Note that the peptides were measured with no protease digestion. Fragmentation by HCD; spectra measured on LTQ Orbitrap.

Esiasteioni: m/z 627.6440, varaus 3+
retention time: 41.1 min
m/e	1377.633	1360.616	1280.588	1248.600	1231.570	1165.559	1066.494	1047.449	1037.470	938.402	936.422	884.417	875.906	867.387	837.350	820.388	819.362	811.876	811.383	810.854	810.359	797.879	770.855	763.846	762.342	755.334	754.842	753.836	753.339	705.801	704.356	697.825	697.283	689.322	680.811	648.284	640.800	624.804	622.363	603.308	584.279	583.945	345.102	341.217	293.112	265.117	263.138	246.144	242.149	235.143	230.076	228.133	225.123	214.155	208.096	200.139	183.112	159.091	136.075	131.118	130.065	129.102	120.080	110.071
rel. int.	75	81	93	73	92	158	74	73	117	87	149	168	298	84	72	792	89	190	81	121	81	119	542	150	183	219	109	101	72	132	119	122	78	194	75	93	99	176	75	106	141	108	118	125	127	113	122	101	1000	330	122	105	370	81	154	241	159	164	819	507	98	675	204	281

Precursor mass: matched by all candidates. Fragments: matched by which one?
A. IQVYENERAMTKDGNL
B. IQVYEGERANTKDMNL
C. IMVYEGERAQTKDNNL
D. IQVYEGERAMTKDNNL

Answer: D
Matched b and y ions per candidate: 10 for A, 10 for B, 4 for C and 12 for D.

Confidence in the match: 0.99
Peaks accounted for: immonium Y at 136.075, a2 at 214.155, b2-NH3 at 225.123, y2-H2O at 228.133, int(DN) at 230.076, int(VY-CO) at 235.143, b2 at 242.149, y2 at 246.144, int(VY) at 263.138, int(YE-CO) at 265.117, int(YE) at 293.112, b3 at 341.217, y5 at 603.308, y11(2+) at 624.804, y12-NH3(2+) at 680.811, y12(2+) at 689.322, y6 at 704.356, y13-NH3(2+) at 762.342, y13(2+) at 770.855, y14-H2O(2+) at 811.383, y14-NH3(2+) at 811.876, y14(2+) at 820.388, y15-NH3(2+) at 875.906, y15(2+) at 884.417, y11-NH3 at 1231.570, y11 at 1248.600, y12-NH3 at 1360.616, y12 at 1377.633